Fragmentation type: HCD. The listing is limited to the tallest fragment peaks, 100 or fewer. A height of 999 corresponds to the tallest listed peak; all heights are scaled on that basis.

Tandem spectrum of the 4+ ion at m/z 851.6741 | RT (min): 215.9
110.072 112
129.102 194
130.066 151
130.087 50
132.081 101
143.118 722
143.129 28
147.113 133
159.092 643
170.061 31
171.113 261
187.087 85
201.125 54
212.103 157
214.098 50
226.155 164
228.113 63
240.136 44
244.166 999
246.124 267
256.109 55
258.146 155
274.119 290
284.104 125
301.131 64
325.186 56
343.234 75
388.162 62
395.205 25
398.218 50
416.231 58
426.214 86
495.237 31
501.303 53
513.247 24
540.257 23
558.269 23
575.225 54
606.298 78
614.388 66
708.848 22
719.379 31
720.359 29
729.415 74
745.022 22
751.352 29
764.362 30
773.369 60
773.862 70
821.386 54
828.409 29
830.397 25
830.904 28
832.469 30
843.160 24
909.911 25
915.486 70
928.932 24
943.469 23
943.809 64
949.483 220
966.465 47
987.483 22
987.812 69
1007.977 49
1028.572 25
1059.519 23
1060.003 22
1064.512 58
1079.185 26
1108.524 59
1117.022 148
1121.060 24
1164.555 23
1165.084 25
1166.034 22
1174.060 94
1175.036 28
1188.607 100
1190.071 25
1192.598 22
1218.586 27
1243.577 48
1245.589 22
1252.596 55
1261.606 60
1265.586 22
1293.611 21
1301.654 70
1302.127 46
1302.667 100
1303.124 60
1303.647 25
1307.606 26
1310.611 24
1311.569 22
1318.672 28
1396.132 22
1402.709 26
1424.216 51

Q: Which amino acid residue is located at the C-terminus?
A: Lysine, symbol K.

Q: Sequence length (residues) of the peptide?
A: 31 amino acid residues.

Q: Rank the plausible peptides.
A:
- GLSWNPNLSGHLLSASDDHTIC[+57.0215]LWDISAVPK 0.99

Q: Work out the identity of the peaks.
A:
* 110.072 = imm(H)
* 129.102 = y1-H2O
* 130.087 = y1-NH3
* 143.118 = a2
* 147.113 = y1
* 159.092 = imm(W)
* 171.113 = b2
* 201.125 = internal LS
* 212.103 = internal NP
* 226.155 = y2-H2O
* 240.136 = b3-H2O
* 244.166 = y2
* 246.124 = internal SW-CO
* 256.109 = internal SW-H2O
* 258.146 = b3
* 274.119 = internal SW
* 301.131 = internal WN
* 325.186 = internal PNL
* 343.234 = y3
* 388.162 = internal SWN
* 395.205 = internal LSGH
* 426.214 = b4-H2O
* 501.303 = y5
* 540.257 = b5-H2O
* 558.269 = b5
* 575.225 = internal C[+57.0215]LWD
* 606.298 = internal PNLSGH
* 614.388 = y6
* 729.415 = y7
* 751.352 = b7-H2O
* 830.397 = b23+++
* 915.486 = y8
* 928.932 = y16++
* 949.483 = y26+++
* 987.483 = y27+++
* 987.812 = y27+++ M+1
* 1007.977 = y18++
* 1028.572 = y9
* 1064.512 = y19++
* 1108.524 = b21++
* 1121.060 = y20++
* 1188.607 = y10
* 1252.596 = y23-H2O++
* 1261.606 = y23++

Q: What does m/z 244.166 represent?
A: The signal at m/z 244.166 is annotated y2: the last 2 residues (PK), charge 1+.

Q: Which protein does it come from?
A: Histone-binding protein RBBP4 (RBBP4, Q09028), residues 182 to 212.

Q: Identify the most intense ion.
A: m/z 244.166, ion y2, the last 2 residues (PK), charge 1+.

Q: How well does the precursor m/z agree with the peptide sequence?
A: With a calculated m/z of 851.6739, the error comes to +0.2 ppm.